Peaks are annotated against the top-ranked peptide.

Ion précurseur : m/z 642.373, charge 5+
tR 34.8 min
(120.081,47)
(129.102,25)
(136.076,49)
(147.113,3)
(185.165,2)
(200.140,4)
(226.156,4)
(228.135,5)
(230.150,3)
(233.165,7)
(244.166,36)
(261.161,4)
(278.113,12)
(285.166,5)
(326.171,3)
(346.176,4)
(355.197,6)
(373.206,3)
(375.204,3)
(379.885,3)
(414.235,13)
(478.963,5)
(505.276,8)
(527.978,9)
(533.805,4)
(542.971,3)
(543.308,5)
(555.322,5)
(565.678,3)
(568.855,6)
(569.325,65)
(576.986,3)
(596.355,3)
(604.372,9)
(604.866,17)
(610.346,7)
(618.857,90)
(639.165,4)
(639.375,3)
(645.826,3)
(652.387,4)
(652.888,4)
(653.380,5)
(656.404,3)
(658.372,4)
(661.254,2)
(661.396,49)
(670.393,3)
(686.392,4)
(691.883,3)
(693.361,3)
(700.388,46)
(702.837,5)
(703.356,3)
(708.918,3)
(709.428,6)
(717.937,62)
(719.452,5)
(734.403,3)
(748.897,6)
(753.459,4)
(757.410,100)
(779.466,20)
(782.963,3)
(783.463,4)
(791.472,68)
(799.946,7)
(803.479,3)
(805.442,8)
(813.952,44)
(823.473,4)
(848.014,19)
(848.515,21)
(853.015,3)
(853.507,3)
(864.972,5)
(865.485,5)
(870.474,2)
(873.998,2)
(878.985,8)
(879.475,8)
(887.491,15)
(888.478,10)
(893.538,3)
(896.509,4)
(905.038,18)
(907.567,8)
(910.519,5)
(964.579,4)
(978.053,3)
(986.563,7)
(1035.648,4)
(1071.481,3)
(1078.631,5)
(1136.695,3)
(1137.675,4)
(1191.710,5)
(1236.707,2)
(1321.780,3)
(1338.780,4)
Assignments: 120.081 imm. F, 129.102 y1-H2O, 136.076 imm. Y, 147.113 y1, 200.140 internal-NL-CO, 226.156 y2-H2O, 228.135 internal-NL, 230.150 internal-TK, 233.165 internal-LF-CO, 244.166 y2, 261.161 internal-LF, 278.113 internal-YN, 285.166 y5++, 326.171 internal-PVE, 355.197 y3-H2O, 373.206 y3, 375.204 internal-NLF, 379.885 b11+++, 414.235 b4, 478.963 y13+++, 505.276 b14+++, 527.978 y14+++, 533.805 b10++, 542.971 b15+++, 543.308 b15+++ isotope, 565.678 y15+++, 568.855 y10++, 569.325 y5, 604.372 y11++, 610.346 b12-NH3++, 618.857 b12++, 652.387 y12-H2O++, 652.888 y12-NH3++, 661.396 y12++, 691.883 b13-NH3++, 700.388 b13++, 709.428 y13-NH3++, 717.937 y13++, 748.897 b14-NH3++, 757.410 b14++, 779.466 y7, 782.963 y14-NH3++, 783.463 y14-NH3++ isotope, 791.472 y14++, 805.442 b15-NH3++, 813.952 b15++, 848.014 y15++, 848.515 b8-H2O, 887.491 b16++, 905.038 y16++, 907.567 y8, 978.053 y17-NH3++, 986.563 y17++, 1035.648 y9, 1136.695 y10, 1236.707 b12, 1321.780 y12
Proposed sequence: KLGDKRPAAEAVYNLFINATKKPLPVEPK (0.99)
Mods: none
Backbone bonds with an ion: 18 of 28
Order not fixed by the main ion series: K1-D4, K5-E10, P23-L24, P25-V26

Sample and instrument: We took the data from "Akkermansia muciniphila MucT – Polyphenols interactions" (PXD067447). The sample was taken from Akkermansia muciniphila ATCC BAA-835. The sample: strain: MucT (ATCC BAA-835); material: cells; medium: basal medium; treatment: vehicle control; time: 21 h. For digestion, trypsin was used. MS/MS on Orbitrap Exploris 480, fragmentation by HCD.